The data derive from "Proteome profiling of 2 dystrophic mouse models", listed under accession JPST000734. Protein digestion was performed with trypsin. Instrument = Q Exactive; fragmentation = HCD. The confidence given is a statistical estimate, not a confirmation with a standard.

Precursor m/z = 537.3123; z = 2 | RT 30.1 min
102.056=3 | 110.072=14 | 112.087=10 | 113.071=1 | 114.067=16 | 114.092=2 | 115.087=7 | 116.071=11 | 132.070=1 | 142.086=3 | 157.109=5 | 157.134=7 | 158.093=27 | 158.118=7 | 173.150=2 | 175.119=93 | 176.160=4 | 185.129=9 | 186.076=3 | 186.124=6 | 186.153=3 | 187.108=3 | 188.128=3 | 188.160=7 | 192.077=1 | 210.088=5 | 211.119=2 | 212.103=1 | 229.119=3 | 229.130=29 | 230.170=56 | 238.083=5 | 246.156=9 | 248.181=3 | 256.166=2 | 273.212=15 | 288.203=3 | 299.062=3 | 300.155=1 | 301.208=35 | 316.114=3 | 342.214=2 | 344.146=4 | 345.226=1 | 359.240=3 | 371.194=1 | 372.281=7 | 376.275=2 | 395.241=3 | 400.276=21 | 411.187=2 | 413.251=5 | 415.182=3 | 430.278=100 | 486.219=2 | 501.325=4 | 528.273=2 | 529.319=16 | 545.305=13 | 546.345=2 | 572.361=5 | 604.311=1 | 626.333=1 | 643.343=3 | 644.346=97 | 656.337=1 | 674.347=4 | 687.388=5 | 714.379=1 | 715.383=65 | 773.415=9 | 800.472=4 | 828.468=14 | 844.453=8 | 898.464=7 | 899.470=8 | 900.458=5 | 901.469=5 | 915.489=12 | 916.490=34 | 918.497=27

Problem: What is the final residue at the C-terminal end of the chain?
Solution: The residue is arginine (R).

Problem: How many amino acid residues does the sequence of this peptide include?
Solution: Its length is 8 residues.

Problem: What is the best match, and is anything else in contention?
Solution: (+229.16)-AVEDAIAR 0.99

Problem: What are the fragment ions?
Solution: 430.278 y4+ | 644.346 b4+ | 175.119 y1+ | 715.383 b5+ | 230.170 intact tag | 301.208 b1+ | 229.130 y2-NH3+ | 158.093 y1-NH3+ | 400.276 b2+ | 529.319 b3+ | 273.212 a1+ | 828.468 b6+ | 545.305 y5+ | 112.087 Imm-R-NH3 | 773.415 y7+ | 246.156 y2+ | 185.129 int. AI | 372.281 a2+ | 157.134 int. AI-CO | 157.109 y1-H2O+ | 687.388 a5+ | 413.251 y4-NH3+ | 344.146 int. VED | 800.472 a6+ | 674.347 y6+ | 501.325 a3+ | 316.114 int. EDA | 359.240 y3+ | 229.119 int. VE | 415.182 int. VEDA | 102.056 Imm-E | 342.214 y3-NH3+ | 256.166 int. AIA | 528.273 y5-NH3+ | 371.194 int. DAIA | 656.337 y6-H2O+ | 626.333 b4-H2O+ | 300.155 int. DAI

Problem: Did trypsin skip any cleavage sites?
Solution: Missed sites: 0.

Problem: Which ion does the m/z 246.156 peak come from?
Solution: Ion y2+ is the peak at m/z 246.156: the last 2 residues (AR), charge 1+.

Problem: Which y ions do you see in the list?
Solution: y1, y2, y3, y4, y5, y6 and y7.